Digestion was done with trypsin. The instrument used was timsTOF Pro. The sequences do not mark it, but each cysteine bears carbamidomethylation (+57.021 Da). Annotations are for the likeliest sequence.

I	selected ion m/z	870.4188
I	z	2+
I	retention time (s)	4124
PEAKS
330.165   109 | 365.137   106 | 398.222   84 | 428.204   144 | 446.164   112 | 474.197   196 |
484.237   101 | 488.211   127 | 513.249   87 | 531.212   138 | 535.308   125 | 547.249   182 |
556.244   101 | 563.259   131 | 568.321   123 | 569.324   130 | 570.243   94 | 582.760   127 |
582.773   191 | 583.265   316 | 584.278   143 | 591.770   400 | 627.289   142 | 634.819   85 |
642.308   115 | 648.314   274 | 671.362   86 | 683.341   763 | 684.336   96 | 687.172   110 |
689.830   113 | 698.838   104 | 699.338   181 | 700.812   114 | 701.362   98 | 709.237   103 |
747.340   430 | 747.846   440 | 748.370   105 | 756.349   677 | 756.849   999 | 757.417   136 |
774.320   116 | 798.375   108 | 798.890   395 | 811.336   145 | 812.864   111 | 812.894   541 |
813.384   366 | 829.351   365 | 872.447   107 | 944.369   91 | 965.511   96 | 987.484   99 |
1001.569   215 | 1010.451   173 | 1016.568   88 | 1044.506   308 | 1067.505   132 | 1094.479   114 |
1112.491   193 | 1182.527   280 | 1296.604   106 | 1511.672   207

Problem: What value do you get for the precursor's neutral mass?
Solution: The calculation (m/z − 1.00728) × 2 returns 1738.823 Da.

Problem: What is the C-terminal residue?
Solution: Residue: proline (P).

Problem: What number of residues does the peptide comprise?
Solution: It contains 16 residues.

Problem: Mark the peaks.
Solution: [(330.165, "int ITD"), (547.249, "b10-H2O^2"), (568.321, "b5"), (582.773, "b11-H2O^2"), (591.770, "b11^2"), (648.314, "b12^2"), (683.341, "b6"), (689.830, "b13-H2O^2"), (698.838, "b13^2"), (747.340, "b14-H2O^2"), (747.846, "b14-H2O^2 13C"), (756.349, "b14^2"), (756.849, "b14^2 13C"), (812.894, "b15^2"), (1010.451, "b9"), (1182.527, "b11")]

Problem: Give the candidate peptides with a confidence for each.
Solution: LHFGIDPDDTAITDLP [99%]